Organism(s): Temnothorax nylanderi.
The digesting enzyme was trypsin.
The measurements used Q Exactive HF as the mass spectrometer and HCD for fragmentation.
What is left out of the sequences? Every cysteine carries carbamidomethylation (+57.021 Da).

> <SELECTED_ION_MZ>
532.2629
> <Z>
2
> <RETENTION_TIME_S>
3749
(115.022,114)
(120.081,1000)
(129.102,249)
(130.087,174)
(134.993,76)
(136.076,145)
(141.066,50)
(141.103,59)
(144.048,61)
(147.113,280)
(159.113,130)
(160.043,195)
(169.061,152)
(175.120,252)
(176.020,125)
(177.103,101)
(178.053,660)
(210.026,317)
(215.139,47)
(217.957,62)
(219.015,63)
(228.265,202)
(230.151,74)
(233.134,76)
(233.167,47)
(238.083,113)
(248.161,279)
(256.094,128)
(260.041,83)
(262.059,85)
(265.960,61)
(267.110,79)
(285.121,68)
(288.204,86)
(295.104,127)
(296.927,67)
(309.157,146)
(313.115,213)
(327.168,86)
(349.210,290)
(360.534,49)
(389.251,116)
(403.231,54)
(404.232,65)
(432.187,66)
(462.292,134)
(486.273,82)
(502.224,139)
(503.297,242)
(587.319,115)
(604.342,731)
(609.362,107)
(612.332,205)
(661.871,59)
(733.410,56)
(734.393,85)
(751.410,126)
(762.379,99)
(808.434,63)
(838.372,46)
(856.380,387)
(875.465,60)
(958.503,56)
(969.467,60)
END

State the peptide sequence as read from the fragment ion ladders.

The precursor has m/z 532.2629 and charge 2+, which gives a neutral mass of 1062.511 Da.

y series, read from the C-terminus, starting from water plus a proton (19.018):
y1 175.120: +156.102 = R
y2 288.204: +113.084 = L/I
y3 389.251: +101.047 = T
y4 503.297: +114.046 = N
y5 604.342: +101.045 = T
y6 751.410: +147.068 = F
y7 808.434: +57.024 = G
End of the y ladder to MH+: 255.08 = a gap, not read here

b-ion series, N-terminus onward, starting at 1.007 (a proton):
b(n) 169.061: +168.054 = a gap, not read here
b(n) 256.094: +87.033 = S
b(n) 313.115: +57.021 = G

The steps fix [gap 168.054]SGFTNTLR, where a mass stands for residues that they leave open. Read L as L or I.

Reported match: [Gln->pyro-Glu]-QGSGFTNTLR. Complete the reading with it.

[Gln->pyro-Glu]-QG accounts for the 168.054 gap (calc. 168.053).
Its calculated mass is 1062.509 Da, and the precursor gives 1062.511.

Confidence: high
Assignments: y1 (175.12) | y2 (288.20) | y3 (389.25) | y4 (503.30) | y5 (604.34) | y6 (751.41) | y7 (808.43) | b2 (169.06) | b3 (256.09) | b4 (313.12) | y4-NH3 (486.27) | y5-NH3 (587.32) | y6-NH3 (734.39) | b3-H2O (238.08) | b4-H2O (295.10) | a2 (141.07) | a4 (285.12) | immonium F (120.08)